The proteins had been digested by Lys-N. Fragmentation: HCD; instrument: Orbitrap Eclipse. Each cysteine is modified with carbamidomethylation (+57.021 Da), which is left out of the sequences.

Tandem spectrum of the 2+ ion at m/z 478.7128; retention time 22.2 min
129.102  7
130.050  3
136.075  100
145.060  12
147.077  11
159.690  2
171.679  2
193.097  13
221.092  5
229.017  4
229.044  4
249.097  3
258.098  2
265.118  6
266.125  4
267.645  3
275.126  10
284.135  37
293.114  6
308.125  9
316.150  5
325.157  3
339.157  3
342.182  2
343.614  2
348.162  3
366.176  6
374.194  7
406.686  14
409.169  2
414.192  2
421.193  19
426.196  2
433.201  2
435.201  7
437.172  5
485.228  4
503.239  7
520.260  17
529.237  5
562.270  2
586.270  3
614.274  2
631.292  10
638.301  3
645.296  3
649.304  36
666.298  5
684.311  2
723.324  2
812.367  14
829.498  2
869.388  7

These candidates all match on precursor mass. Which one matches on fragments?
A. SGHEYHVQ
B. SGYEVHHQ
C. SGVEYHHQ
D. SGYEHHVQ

The answer is SGYEVHHQ, option B.

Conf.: 99%
Fragment matches: 147.077 y1 +Q, 284.135 y2 +H, 421.193 y3 +H, 520.260 y4 +V, 649.304 y5 +E, 325.157 y5^2, 812.367 y6 +Y, 406.686 y6^2, 869.388 y7 +G, 435.201 y7^2, 145.060 b2 +SG, 308.125 b3 +Y, 437.172 b4 +E, 130.050 y1-17, 266.125 y2-18, 503.239 y4-17, 631.292 y5-18, 316.150 y5-18^2, 426.196 y7-18^2, 409.169 a4, 193.097 internal-GY-28, 221.092 internal-GY, 265.118 internal-YE-28, 275.126 internal-HH, 293.114 internal-YE, 366.176 internal-EVH, 374.194 internal-VHH, 529.237 internal-YEVH, 136.075 immonium Y